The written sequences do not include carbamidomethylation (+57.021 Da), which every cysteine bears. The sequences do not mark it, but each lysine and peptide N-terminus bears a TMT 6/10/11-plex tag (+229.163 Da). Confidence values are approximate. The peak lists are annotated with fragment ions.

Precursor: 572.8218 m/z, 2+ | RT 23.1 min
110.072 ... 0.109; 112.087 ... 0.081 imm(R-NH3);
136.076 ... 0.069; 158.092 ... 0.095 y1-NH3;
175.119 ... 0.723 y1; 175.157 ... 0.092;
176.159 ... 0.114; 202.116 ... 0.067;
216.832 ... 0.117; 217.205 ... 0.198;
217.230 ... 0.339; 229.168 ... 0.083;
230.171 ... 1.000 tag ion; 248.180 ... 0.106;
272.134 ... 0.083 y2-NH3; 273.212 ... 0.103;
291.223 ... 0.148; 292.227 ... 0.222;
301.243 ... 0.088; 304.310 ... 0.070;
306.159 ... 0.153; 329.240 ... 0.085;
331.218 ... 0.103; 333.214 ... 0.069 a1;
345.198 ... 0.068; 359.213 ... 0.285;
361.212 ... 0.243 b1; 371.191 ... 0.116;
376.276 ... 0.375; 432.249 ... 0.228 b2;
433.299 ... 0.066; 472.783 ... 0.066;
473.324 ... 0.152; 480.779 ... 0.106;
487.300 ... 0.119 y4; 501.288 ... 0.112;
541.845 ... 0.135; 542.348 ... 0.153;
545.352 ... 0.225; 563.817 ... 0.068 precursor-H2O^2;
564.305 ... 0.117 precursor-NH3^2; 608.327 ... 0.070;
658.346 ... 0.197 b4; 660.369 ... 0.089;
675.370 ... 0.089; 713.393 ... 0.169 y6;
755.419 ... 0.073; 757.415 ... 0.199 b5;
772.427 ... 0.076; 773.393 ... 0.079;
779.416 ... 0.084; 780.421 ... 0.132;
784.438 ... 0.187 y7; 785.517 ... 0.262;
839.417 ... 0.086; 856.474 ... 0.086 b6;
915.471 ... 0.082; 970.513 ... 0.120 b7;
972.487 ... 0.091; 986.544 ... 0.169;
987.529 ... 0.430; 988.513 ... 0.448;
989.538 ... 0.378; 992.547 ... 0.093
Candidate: MAPEVVNR
Match probability: 0.99
Mods: only the fixed ones | Theoretical neutral mass: 1143.6273 Da | Error: +1.5 ppm | Explained intensity: 36% | Neutral mass: 1143.629 Da | Cleavage: one end was not made by the enzyme | Order not fixed by the main ion series: P3-E4

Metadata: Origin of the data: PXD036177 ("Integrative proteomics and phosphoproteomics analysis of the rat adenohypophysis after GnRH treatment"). Source organism: Rattus norvegicus. Sample conditions: material: adenohypophysis; multiplexed conditions: negative control and GnRH (gonadorelin) treated. For digestion, trypsin was used. These are HCD spectra acquired on Q Exactive HF.